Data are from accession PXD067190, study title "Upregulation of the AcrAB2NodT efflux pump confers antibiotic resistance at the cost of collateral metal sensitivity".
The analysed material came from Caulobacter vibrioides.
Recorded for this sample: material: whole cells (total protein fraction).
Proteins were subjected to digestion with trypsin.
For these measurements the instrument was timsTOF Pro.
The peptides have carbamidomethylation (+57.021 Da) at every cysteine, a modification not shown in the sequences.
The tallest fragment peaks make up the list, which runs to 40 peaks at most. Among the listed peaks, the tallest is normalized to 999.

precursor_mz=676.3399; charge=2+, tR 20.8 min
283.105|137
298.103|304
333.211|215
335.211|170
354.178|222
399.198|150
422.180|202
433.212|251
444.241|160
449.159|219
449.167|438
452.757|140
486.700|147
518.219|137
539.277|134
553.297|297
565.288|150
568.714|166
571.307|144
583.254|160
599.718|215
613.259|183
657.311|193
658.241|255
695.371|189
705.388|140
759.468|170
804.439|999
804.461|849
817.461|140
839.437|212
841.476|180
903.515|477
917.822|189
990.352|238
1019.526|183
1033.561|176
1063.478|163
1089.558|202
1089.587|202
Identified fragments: 333.211 [y3]; 444.241 [y4-NH3]; 449.167 [b4]; 804.439 [y7]; 903.515 [y8]; 1089.587 [y10]
Proposed peptide: DFGEVTELQVSK [90%]
Modified residues: none
Monoisotopic mass: 1350.6667 Da
Precursor error: -1.1 ppm
Intensity explained: 26%
Cleavages seen: 4 of 11
Observed mass: 1350.665 Da
Stretches of unproven order: D1-F2, G3-E4, T6-Q9, V10-K12